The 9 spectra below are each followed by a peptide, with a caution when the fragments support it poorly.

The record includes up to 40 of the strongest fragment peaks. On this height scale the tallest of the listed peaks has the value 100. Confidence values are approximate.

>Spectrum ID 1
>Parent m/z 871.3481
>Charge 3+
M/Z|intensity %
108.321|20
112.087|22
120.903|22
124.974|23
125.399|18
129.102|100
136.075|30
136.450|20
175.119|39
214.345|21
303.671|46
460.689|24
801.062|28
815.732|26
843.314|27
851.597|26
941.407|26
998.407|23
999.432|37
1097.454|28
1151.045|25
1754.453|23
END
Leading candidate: unassigned

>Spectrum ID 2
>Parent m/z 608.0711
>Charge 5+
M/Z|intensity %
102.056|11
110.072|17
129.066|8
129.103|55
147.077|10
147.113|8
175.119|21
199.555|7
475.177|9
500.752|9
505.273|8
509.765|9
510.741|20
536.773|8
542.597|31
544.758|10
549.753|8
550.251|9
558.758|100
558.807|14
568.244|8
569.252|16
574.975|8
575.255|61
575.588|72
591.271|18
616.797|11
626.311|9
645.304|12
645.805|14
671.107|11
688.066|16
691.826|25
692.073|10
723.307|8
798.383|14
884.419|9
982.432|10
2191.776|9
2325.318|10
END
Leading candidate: unidentified

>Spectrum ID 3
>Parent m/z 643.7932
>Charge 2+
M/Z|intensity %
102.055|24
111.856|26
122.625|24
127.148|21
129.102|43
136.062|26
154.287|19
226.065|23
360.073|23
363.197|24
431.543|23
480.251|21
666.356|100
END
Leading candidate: no reliable match

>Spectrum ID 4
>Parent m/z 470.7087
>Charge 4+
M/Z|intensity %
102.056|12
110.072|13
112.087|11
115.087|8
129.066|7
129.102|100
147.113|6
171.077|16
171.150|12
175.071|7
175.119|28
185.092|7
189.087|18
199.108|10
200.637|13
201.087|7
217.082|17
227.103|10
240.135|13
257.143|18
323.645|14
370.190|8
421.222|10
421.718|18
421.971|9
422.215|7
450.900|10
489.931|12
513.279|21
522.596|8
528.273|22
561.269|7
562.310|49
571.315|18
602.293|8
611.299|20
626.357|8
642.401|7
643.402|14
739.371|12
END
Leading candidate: not identified

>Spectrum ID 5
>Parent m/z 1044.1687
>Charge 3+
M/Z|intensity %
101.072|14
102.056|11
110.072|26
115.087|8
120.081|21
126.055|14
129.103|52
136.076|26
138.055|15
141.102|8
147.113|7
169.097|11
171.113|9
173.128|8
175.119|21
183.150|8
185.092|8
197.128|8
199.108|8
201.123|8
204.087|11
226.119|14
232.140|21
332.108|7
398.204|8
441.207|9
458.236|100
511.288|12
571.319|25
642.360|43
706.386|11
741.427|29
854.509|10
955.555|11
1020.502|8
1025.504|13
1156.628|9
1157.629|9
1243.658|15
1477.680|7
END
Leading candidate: no peptide assigned

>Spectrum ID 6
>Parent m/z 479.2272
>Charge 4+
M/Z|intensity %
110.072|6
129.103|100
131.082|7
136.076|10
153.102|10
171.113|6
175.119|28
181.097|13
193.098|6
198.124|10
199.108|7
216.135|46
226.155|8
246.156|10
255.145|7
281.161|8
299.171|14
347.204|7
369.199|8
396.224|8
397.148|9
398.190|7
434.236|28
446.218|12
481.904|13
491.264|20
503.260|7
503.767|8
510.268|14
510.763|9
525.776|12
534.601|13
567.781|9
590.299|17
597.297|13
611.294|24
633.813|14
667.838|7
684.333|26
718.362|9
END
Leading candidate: none found

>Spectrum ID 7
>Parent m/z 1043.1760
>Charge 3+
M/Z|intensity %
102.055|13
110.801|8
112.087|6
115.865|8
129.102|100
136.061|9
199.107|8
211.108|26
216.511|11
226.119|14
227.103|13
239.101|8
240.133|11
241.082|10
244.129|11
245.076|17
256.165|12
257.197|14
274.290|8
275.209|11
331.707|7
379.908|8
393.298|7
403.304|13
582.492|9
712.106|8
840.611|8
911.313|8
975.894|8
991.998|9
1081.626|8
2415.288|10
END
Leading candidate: unassigned

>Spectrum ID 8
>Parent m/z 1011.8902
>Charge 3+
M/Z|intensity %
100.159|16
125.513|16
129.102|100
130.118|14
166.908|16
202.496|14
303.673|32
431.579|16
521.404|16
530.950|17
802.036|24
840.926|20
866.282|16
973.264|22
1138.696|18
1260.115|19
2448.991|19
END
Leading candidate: no peptide assigned

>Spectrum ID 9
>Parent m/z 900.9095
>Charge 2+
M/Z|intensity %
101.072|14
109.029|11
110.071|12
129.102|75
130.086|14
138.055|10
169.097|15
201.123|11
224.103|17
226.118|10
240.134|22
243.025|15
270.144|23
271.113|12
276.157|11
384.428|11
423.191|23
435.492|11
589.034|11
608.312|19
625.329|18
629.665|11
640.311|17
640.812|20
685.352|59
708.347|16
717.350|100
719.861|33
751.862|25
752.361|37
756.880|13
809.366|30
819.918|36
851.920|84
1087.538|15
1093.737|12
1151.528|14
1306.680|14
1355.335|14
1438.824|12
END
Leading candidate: not identified

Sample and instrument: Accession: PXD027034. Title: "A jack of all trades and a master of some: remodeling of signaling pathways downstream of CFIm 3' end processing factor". Taxonomy: Homo sapiens. Spectra from Q Exactive HF.